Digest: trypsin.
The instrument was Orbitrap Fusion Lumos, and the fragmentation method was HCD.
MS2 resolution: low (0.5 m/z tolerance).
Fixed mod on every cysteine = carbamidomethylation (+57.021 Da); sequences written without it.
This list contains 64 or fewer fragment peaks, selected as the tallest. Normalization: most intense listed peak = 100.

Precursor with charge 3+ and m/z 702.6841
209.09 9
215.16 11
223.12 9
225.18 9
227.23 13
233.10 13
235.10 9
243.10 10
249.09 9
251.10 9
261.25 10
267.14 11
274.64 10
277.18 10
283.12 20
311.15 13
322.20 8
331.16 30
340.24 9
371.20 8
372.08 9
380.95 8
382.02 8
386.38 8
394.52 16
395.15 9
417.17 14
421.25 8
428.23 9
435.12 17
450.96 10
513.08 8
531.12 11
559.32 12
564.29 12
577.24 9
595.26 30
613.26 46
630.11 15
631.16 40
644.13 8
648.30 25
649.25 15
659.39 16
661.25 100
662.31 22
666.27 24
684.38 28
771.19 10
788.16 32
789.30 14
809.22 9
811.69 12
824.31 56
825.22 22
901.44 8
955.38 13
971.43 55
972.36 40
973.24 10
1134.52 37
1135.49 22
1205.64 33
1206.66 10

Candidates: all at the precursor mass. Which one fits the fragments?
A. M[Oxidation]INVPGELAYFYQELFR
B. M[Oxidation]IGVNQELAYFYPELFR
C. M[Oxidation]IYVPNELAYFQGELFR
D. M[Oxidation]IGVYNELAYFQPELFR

B.

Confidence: 0.99
Fragment ions:
233.10,a2
243.10,b2-H2O
261.25,b2
322.20,y2
331.16,y5++
417.17,b4
435.12,y3
531.12,b5
564.29,y4
644.13,y5-NH3
659.39,b6
661.25,y5
662.31,y5 isotope
788.16,b7 or y12++
824.31,y6
825.22,y6 isotope
901.44,b8
971.43,y7
1134.52,y8
1205.64,y9
1206.66,y9 isotope